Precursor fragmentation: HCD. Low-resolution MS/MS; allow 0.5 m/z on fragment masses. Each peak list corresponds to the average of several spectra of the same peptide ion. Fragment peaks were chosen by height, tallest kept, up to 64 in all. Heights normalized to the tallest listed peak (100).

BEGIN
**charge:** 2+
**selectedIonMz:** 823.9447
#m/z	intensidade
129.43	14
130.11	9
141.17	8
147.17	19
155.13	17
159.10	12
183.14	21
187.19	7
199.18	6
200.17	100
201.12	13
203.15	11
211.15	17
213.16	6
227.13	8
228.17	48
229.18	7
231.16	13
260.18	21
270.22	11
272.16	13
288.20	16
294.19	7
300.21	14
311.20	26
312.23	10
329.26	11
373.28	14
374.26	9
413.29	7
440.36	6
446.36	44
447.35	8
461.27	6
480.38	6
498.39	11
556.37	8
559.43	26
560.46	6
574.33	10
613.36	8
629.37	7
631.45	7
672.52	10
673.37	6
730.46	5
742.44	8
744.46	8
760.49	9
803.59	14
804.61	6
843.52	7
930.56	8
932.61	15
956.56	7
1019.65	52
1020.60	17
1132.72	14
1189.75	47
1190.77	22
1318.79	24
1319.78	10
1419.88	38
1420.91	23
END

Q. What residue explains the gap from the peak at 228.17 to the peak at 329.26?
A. For a gap of 101.09, the match is threonine (T), with residue mass 101.05.

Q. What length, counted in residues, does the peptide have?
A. Length: 14 residues.

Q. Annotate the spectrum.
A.
y1 +K	147.17
y2 +L	260.18
y3 +W	446.36
y4 +L	559.43
y5 +L	672.52
y6 +M	803.59
y7 +E	932.61
y8 +S	1019.65
y9 +L	1132.72
y10 +G	1189.75
y11 +E	1318.79
y12 +T	1419.88
b2 +NL	228.17
b3 +T	329.26
y1-NH3	130.11
b2-NH3	211.15
b3-H2O	311.20
b4-H2O	440.36
b5-NH3	498.39
a2	200.17
immonium W	159.10
y3 13C	447.35
y4 13C	560.46
y5 13C	673.37
y6 13C	804.61
y8 13C	1020.60
y10 13C	1190.77
y11 13C	1319.78
y12 13C	1420.91

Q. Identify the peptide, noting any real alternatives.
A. {"NLTEGLSEMLLWLK": "99%"}

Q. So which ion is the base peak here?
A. m/z 200.17 corresponds to a2, i.e. the first 2 residues (NL), charge 1+, minus CO.

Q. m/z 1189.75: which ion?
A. Ion y10 is the peak at m/z 1189.75: the last 10 residues (GLSEMLLWLK), charge 1+.

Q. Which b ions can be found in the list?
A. b2 and b3.